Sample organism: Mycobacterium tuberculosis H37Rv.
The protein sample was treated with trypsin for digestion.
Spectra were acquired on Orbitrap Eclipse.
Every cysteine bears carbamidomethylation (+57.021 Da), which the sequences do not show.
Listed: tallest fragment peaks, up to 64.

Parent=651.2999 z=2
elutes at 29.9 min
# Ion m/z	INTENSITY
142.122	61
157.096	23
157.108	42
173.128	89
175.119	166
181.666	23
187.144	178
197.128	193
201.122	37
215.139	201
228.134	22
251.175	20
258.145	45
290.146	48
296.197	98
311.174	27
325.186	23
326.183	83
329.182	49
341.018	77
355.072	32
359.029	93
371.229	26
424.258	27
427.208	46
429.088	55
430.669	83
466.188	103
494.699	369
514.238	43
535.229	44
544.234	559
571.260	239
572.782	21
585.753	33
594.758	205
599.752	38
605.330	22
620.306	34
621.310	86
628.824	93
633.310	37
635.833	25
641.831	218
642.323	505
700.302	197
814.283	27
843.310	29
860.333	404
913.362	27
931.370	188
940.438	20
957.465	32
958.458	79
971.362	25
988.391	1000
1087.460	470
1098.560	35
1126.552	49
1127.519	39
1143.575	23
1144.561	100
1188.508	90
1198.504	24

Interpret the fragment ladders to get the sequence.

Precursor (2+) at m/z 651.2999: neutral mass 1300.585 Da.

The y series is read from the C-terminus and starts from water plus a proton (19.018):
y1 175.119: +156.101 = R
y2 290.146: +115.027 = D
y3 427.208: +137.062 = H
y4 514.238: +87.030 = S
y5 571.260: +57.022 = G
y6 700.302: +129.042 = E
y7 860.333: +160.031 = C(+57.02)
y8 931.370: +71.037 = A
y9 988.391: +57.021 = G
y10 1087.460: +99.069 = V
y11 1188.508: +101.048 = T
Intact peptide (MH+) less the final y ion: 113.08 = L/I

b fragments, read from the N-terminus, starting with one proton (1.007):
b2 215.139: +214.132 = a gap (could be L/I + T, in either order)
b ion 371.229: +156.090 = a gap (could be R, or G + V, in either order)

The matched peptide reads ITVGACEGSHDR and has a calculated mass of 1300.583 Da. Note that the steps do not separate L from I.

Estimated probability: 0.99
Peak identities: 157.096: internal VG; 157.108: y1-H2O; 173.128: internal TV-CO; 175.119: y1; 187.144: a2; 197.128: b2-H2O; 201.122: internal TV; 215.139: b2; 228.134: internal VGA; 258.145: internal TVG; 290.146: y2; 296.197: b3-H2O; 329.182: internal TVGA; 371.229: b4; 424.258: b5-H2O; 427.208: y3; 430.669: y7^2; 466.188: y8^2; 494.699: y9^2; 514.238: y4; 535.229: y10-H2O^2; 544.234: y10^2; 571.260: y5; 585.753: y11-H2O^2; 594.758: y11^2; 700.302: y6; 843.310: y7-NH3; 860.333: y7; 913.362: y8-H2O; 931.370: y8; 971.362: y9-NH3; 988.391: y9; 1087.460: y10; 1188.508: y11